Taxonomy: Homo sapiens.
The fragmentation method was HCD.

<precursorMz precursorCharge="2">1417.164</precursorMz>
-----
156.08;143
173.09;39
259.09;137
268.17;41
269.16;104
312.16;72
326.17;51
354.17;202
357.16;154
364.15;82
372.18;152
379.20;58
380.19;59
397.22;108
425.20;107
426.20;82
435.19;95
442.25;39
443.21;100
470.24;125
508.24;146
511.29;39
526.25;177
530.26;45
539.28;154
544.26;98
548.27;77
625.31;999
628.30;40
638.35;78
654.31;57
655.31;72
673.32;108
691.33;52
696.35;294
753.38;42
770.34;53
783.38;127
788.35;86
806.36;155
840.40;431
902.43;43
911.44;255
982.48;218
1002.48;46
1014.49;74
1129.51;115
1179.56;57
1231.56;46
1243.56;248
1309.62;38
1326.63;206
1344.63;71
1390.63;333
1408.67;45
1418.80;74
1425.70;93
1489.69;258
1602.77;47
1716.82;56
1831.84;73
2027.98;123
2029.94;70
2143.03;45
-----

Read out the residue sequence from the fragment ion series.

Precursor m/z = 1417.164, charge = 2+, neutral mass = 2832.313 Da.

Stepping through the y ions from the C-terminus, beginning from water plus a proton (19.018):
y1 156.08: +137.06 = H
y2 269.16: +113.08 = L/I
y3 397.22: +128.06 = Q
y5 625.31: +228.09 = maybe M + P, or N + N; order not shown
y6 696.35: +71.04 = A
y7 783.38: +87.03 = S
y8 840.40: +57.02 = G
y9 911.44: +71.04 = A
y10 982.48: +71.04 = A
y11 1129.51: +147.03 = M(+15.99)
y12 1243.56: +114.05 = N
y13 1390.63: +147.07 = F
y14 1489.69: +99.06 = V
y15 1602.77: +113.08 = L/I
y16 1716.82: +114.05 = N
y17 1831.84: +115.02 = D
Going from the last y ion to the whole peptide (MH+): 1001.48 = an unassigned stretch

b ions, from the N-terminus, starting at a proton (1.007):
b2 259.09: +258.08 = a gap consistent with E + E
b3 372.18: +113.09 = L/I
b4 443.21: +71.03 = A
b5 544.26: +101.05 = T
b6 691.33: +147.07 = F
b7 806.36: +115.03 = D
b9 1002.48: +196.12 = maybe P + V; order not shown
b11 1231.56: +229.08 = maybe D + N; order not shown
b12 1344.63: +113.07 = L/I

So far the sequence reads (258.08 Da)LATFD(196.12 Da)DNLVFNM[Oxidation]AAGSA(228.09 Da)QLH, with masses in place of the unread parts. L is written for L/I.

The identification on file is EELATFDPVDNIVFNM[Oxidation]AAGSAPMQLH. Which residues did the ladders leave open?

The gap of 258.08 is EE, calculated 258.085.
The gap of 196.12 is PV, calculated 196.121.
The gap of 228.09 is PM, calculated 228.093.
Peptide mass: 2832.310 Da (calculated).

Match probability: 0.99
Annotation: y1 156.08, int AT 173.09, b2 259.09, y2 269.16, int DPV 312.16, b3-H2O 354.17, int PMQ 357.16, int TFD 364.15, b3 372.18, y3-NH3 380.19, y3 397.22, b4-H2O 425.20, int PVDN 426.20, int ATFD 435.19, b4 443.21, int PMQL 470.24, b5-H2O 526.25, int PVDNI 539.28, b5 544.26, y5 625.31, int PVDNIV 638.35, b6-H2O 673.32, b6 691.33, y6 696.35, y7 783.38, b7-H2O 788.35, b7 806.36, y8 840.40, y9 911.44, y10 982.48, b9 1002.48, y19^2+ 1014.49, y11 1129.51, y12-CH4SO 1179.56, b11 1231.56, y12 1243.56, b12-H2O 1326.63, b12 1344.63, y13 1390.63, b13-H2O 1425.70, y14 1489.69, y15 1602.77, y16 1716.82, y17 1831.84, y19 2027.98